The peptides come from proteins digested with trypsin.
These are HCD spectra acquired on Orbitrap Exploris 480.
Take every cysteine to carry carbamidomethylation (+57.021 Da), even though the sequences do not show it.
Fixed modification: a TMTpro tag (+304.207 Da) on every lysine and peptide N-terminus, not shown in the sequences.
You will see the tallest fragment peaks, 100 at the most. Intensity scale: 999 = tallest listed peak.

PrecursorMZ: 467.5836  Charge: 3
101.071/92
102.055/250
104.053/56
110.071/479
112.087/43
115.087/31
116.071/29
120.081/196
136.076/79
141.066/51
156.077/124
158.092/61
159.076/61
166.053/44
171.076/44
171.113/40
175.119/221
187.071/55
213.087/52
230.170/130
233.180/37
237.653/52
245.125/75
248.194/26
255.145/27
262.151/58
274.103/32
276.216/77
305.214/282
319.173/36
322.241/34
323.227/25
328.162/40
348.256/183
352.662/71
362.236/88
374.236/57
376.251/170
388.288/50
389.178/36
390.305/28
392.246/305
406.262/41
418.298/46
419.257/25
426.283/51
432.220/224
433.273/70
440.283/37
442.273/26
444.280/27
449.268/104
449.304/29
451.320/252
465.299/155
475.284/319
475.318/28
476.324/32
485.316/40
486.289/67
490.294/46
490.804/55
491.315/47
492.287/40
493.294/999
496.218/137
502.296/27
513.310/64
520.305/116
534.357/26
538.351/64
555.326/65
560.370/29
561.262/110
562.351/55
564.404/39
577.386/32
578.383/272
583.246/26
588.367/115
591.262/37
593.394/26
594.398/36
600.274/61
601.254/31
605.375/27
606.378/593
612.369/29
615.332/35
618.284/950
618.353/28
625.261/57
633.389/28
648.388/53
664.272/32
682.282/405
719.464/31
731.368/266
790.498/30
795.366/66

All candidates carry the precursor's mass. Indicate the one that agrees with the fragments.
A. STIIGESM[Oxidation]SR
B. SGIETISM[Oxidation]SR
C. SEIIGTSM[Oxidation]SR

Final answer: A, STIIGESM[Oxidation]SR. b and y ions matched to peaks: 10 for A, 6 for B and 4 for C.

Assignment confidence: very high, 99%
Assignments:
m/z 175.119: y1+ +R
m/z 262.151: y2+ +S
m/z 496.218: y4+ +SM[Oxidation]
m/z 625.261: y5+ +E
m/z 682.282: y6+ +G
m/z 795.366: y7+ +I
m/z 392.246: b1+ +S
m/z 493.294: b2+ +T
m/z 606.378: b3+ +I
m/z 719.464: b4+ +I
m/z 158.092: y1-NH3+
m/z 245.125: y2-NH3+
m/z 432.220: y4-CH4SO+
m/z 561.262: y5-CH4SO+
m/z 618.284: y6-CH4SO+
m/z 664.272: y6-H2O+
m/z 731.368: y7-CH4SO+
m/z 389.178: y7-H2O++
m/z 475.284: b2-H2O+
m/z 588.367: b3-H2O+
m/z 465.299: a2+
m/z 578.383: a3+
m/z 274.103: int. GES
m/z 102.055: imm(E)
m/z 104.053: imm(M)
m/z 112.087: imm(R-NH3)
m/z 305.214: whole tag